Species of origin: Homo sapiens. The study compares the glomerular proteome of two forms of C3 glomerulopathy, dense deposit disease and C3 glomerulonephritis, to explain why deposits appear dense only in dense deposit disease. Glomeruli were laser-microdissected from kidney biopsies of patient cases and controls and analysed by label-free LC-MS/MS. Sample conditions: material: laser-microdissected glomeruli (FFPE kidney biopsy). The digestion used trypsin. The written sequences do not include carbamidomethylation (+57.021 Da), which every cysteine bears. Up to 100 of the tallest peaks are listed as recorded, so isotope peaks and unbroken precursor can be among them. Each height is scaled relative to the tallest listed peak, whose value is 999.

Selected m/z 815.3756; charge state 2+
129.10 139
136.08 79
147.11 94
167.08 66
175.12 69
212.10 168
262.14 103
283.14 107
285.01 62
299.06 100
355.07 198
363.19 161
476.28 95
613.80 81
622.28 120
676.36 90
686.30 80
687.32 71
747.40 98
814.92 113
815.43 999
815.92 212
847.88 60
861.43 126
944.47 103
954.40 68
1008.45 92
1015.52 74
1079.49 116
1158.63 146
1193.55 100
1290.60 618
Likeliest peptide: [Gln->pyro-Glu]-QDLPNAM[Oxidation]NAAEITDK
How sure: firm, 99%
Mods: cyclisation to pyroglutamate on the N-terminus and oxidation on M7 | Chemical formula: C67H108N18O27S | Mass error: +0.9 ppm | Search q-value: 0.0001 | Measured neutral mass: 1628.737 Da | Stretches of unproven order: Q1-L3, A10-E11
Peak identities:
y(1): 147.11
y(2): 262.14
y(3): 363.19
y(4): 476.28
y(6): 676.36
y(7): 747.40
y(8): 861.43
y(10): 1079.49
y(11): 1193.55
y(12): 1290.60
b(6): 622.28
b(9): 954.40
y(1)-H2O: 129.10
y(9)-CH4SO: 944.47
int. PN: 212.10
int. PNA: 283.14